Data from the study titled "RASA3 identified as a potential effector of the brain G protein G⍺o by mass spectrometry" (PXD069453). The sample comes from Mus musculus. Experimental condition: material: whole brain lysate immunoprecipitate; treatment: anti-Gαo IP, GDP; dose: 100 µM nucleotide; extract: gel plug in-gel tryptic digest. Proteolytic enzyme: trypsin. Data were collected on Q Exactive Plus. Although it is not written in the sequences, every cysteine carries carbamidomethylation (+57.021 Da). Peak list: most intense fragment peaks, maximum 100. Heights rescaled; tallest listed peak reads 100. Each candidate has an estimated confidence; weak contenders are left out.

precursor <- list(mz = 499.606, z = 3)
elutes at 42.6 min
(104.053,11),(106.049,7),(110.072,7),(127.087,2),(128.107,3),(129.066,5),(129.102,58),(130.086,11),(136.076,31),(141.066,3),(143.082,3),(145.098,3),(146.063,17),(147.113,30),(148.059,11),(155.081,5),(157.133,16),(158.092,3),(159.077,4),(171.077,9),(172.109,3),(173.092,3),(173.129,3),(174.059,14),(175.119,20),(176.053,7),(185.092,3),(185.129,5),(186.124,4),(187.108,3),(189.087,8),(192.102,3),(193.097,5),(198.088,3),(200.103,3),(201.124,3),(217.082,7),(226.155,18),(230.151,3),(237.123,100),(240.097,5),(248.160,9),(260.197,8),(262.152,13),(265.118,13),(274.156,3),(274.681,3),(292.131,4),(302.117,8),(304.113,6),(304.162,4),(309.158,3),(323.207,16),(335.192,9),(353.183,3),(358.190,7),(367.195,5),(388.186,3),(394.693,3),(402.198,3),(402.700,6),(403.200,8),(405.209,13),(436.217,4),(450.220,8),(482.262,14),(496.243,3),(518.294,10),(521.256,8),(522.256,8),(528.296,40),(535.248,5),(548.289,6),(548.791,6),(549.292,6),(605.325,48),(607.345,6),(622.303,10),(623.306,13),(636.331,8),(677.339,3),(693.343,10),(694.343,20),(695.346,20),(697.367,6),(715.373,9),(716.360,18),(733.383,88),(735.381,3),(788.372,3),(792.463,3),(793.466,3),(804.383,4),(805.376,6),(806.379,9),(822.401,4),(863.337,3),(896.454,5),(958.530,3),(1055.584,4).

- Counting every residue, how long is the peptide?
  Residue count: 14.

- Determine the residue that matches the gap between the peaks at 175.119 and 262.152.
  For a gap of 87.033, the match is serine (S), with residue mass 87.032.

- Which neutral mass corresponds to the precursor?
  Result 1495.796 Da; calc: (m/z − 1.00728) × 3.

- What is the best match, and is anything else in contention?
  TDPKPPKPSLSSSR (prob. 99%)

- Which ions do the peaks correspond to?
  * 733.383 = y7
* 528.296 = y10++
* 175.119 = y1
* 716.360 = y7-NH3
* 323.207 = int. PKP
* 262.152 = y2
* 715.373 = y7-H2O
* 189.087 = a2
* 522.256 = b5-NH3
* 636.331 = b6
* 358.190 = y7-H2O++
* 217.082 = b2
* 367.195 = y7++
* 436.217 = y4
* 1055.584 = y10
* 958.530 = y9
* 158.092 = y1-NH3

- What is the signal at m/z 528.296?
  m/z 528.296 corresponds to y10++, i.e. the last 10 residues (PPKPSLSSSR), charge 2+.

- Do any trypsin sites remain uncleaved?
  Count: 0.